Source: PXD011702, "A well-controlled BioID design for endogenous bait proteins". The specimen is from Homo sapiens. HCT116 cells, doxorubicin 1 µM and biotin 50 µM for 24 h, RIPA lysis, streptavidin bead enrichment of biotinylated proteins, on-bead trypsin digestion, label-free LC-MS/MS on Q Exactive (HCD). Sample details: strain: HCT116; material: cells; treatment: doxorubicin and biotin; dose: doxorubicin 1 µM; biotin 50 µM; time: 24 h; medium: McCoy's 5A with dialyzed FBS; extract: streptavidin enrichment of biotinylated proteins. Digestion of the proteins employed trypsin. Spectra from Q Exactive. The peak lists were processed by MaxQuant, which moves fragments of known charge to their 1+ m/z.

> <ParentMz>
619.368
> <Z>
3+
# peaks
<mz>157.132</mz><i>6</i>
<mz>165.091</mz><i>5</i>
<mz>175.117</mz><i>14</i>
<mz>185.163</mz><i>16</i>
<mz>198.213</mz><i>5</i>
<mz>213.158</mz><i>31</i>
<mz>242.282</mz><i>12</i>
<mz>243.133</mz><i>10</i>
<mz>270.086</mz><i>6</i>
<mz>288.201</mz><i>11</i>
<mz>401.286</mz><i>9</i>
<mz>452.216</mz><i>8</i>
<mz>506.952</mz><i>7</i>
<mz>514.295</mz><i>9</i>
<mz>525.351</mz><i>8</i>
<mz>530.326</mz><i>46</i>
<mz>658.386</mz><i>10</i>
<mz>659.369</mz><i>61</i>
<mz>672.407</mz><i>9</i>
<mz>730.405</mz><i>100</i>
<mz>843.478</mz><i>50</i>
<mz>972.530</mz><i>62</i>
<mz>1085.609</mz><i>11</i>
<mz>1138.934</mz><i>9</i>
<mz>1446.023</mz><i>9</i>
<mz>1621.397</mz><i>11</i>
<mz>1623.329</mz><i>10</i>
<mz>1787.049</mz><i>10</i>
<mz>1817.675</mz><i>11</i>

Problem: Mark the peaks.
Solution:
y1+ +R	175.117
y2+ +L	288.201
y3+ +L	401.286
y5+ +EE	659.369
y6+ +A	730.405
y7+ +L	843.478
y8+ +E	972.530
y9+ +L	1085.609
b2+ +VL	213.158
b5+ +VFA	530.326
b7+ +GA	658.386
a2+	185.163
internal LE	243.133

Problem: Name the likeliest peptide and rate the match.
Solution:
  VLVFAGALLELAEELLR, 99%

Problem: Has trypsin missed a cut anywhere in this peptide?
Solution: No site was missed.